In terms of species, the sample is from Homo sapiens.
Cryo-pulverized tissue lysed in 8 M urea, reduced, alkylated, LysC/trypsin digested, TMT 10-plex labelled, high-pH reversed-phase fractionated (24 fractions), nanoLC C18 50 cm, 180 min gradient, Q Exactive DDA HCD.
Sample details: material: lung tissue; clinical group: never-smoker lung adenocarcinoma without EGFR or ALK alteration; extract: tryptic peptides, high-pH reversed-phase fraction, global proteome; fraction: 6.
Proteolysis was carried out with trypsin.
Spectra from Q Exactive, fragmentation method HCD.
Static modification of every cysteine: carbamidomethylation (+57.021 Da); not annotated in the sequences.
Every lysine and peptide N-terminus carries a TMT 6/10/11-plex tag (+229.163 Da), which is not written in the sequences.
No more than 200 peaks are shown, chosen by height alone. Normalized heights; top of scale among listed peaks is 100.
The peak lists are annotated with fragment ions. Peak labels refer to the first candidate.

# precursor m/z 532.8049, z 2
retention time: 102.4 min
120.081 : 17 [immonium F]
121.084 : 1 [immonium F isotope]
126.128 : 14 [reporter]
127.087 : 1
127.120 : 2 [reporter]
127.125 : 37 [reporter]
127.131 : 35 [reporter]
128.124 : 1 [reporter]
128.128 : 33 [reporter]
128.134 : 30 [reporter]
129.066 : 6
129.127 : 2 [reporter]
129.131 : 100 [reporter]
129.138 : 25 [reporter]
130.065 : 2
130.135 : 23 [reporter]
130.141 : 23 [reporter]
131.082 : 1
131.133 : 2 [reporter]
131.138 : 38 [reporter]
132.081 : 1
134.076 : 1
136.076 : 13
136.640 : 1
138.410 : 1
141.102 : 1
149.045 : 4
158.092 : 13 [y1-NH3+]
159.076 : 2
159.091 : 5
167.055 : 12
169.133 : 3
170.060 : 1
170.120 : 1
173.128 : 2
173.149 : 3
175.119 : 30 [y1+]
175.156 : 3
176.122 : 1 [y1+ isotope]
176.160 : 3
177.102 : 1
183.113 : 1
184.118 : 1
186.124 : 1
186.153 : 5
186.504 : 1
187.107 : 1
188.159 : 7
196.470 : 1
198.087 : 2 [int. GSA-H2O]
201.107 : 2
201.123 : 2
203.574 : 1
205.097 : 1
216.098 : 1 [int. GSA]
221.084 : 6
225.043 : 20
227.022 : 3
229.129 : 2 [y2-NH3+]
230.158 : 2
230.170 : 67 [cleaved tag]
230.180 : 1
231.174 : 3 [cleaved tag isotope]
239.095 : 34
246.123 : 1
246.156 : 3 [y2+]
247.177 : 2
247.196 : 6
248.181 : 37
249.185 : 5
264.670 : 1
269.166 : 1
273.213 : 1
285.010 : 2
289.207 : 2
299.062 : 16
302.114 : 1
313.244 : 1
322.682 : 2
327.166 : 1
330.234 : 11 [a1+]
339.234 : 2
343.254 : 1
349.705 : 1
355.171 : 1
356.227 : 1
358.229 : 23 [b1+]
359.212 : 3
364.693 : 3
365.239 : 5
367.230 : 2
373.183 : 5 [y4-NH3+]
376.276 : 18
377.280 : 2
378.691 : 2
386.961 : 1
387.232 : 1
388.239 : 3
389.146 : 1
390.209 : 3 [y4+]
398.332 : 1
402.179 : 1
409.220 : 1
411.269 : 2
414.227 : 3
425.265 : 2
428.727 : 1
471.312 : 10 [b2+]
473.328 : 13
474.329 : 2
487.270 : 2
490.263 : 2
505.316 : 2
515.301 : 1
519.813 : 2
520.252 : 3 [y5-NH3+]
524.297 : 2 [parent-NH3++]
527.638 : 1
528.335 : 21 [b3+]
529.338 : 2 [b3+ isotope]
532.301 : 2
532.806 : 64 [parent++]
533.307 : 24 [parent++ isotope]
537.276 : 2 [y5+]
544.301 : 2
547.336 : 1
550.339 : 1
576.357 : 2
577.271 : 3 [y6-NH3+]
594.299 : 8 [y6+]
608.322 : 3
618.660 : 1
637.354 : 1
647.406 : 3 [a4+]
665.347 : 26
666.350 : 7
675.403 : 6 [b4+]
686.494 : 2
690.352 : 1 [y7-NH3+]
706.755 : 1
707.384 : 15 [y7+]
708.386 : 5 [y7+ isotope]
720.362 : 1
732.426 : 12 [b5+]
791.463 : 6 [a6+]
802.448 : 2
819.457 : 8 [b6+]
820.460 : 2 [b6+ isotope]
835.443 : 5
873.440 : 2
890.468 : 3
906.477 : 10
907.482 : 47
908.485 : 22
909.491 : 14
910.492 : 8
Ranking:
1. QLGFGSAR [0.99]
Chemical formula: C44[13C]4H78N13[15N]O13; Calculated mass: 1063.5977 Da; Precursor error: -2.3 ppm; Explained intensity: 60%; Backbone bonds with an ion: 7 of 7; From protein: Lysyl oxidase homolog 4 (LOXL4, Q96JB6); Residues: 351-358; Protein's organism: Homo sapiens; Neutral mass: 1063.595 Da; Order not shown by the fragments: none